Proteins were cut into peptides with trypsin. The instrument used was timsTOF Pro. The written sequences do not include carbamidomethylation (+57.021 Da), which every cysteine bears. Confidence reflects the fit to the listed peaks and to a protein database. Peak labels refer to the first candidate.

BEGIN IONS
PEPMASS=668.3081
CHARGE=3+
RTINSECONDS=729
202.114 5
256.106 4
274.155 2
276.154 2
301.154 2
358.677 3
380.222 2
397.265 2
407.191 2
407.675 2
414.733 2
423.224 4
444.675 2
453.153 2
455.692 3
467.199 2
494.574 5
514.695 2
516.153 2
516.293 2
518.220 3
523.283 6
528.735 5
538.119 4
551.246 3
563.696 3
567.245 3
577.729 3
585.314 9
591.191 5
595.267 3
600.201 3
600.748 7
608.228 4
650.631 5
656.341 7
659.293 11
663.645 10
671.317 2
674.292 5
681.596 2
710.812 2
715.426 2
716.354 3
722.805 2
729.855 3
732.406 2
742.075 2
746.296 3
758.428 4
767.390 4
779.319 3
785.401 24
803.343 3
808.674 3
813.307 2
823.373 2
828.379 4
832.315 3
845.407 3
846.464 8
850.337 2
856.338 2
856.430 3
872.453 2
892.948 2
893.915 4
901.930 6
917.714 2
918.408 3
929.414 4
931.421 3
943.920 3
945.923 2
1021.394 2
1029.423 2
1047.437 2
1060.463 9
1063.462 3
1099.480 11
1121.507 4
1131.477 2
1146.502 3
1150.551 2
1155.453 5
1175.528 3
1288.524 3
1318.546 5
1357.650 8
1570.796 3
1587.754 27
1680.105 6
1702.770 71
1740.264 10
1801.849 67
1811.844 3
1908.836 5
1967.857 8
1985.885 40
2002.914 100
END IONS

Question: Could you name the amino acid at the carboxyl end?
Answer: Lysine, symbol K.

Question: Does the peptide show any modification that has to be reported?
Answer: No reportable modification.

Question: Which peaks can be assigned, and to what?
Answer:
- y5, 585.314
- y7, 785.401
- y8, 856.430
- y12, 1357.650
- y13^2, 729.855
- y14, 1587.754
- y15, 1702.770
- y16, 1801.849
- b3, 301.154
- b8, 931.421
- b12^2, 674.292
- y3-NH3, 380.222
- y7-H2O, 767.390
- b9-NH3, 1029.423
- p, 2002.914

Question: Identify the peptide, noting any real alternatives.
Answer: {"SNVDETREDTAEAGMHLK": "99%"}

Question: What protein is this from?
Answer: Vesicle transport through interaction with t-SNAREs 1A (AM587_10003074, W2FXH8), residues 158 to 175.

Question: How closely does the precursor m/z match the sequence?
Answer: Error in ppm: -1.9 (calculated m/z 668.3093).

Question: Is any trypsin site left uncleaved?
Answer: 1, C-terminal to R7.